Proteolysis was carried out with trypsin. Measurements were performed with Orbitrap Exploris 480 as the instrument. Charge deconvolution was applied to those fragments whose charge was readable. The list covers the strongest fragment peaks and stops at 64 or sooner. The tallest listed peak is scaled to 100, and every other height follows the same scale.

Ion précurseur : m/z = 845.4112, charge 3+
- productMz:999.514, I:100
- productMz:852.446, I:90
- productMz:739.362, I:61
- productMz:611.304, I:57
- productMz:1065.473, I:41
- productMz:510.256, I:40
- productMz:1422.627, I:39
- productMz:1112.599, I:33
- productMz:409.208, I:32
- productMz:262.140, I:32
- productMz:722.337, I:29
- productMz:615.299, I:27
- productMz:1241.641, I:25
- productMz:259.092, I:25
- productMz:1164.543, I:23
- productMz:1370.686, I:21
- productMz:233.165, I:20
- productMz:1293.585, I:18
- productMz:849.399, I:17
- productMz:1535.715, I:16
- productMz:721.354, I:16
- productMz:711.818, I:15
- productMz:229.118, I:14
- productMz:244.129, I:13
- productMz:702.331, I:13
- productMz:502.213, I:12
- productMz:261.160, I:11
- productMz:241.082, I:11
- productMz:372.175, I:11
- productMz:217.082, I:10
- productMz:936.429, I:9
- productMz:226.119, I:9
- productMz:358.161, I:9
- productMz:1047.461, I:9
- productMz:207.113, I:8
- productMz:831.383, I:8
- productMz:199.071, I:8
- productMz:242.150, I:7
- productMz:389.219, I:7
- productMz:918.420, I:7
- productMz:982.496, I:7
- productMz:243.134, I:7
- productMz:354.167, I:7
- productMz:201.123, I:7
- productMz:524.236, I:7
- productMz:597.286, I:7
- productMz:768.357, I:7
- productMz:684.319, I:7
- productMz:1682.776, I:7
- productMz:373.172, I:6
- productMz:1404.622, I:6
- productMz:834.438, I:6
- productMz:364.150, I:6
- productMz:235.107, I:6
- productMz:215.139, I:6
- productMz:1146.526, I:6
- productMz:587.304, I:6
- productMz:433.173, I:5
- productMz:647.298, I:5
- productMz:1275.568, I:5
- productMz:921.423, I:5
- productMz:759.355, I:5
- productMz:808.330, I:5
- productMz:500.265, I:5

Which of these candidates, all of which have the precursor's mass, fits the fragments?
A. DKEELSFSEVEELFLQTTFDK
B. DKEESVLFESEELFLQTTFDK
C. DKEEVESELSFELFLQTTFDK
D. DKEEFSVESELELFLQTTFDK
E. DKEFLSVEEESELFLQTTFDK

A.

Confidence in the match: 0.99
Fragment ions: 199.07 = int(SE-H2O) | 201.12 = int(LS) | 207.11 = int(SF-CO) | 215.14 = int(EL-CO) | 217.08 = int(SE) | 226.12 = b2-H2O | 229.12 = int(EV) | 233.17 = int(LF-CO) | 235.11 = int(SF) | 241.08 = int(EE-H2O) | 242.15 = int(LQ) | 243.13 = int(EL) | 244.13 = b2 | 259.09 = int(EE) | 261.16 = int(LF) | 262.14 = y2 | 354.17 = int(EEL-H2O) | 358.16 = int(EVE) | 364.15 = int(FSE) | 372.18 = int(EEL) | 373.17 = b3 | 389.22 = int(FLQ) | 409.21 = y3 | 500.27 = y8 2+ | 502.21 = b4 | 510.26 = y4 | 524.24 = b9-H2O 2+ | 587.30 = a5 | 597.29 = b5-H2O | 611.30 = y5 | 615.30 = b5 | 647.30 = b11 2+ | 684.32 = b6-H2O | 702.33 = b6 | 711.82 = b12 2+ | 721.35 = y6-H2O | 722.34 = y6-NH3 | 739.36 = y6 | 759.36 = b13-H2O 2+ | 768.36 = b13 2+ | 831.38 = b7-H2O | 834.44 = y7-H2O | 849.40 = b7 | 852.45 = y7 | 918.42 = b8-H2O | 936.43 = b8 | 982.50 = y8-NH3 | 999.51 = y8 | 1047.46 = b9-H2O | 1065.47 = b9 | 1112.60 = y9 | 1146.53 = b10-H2O | 1164.54 = b10 | 1241.64 = y10 | 1275.57 = b11-H2O | 1293.59 = b11 | 1370.69 = y11 | 1404.62 = b12-H2O | 1422.63 = b12 | 1535.72 = b13 | 1682.78 = b14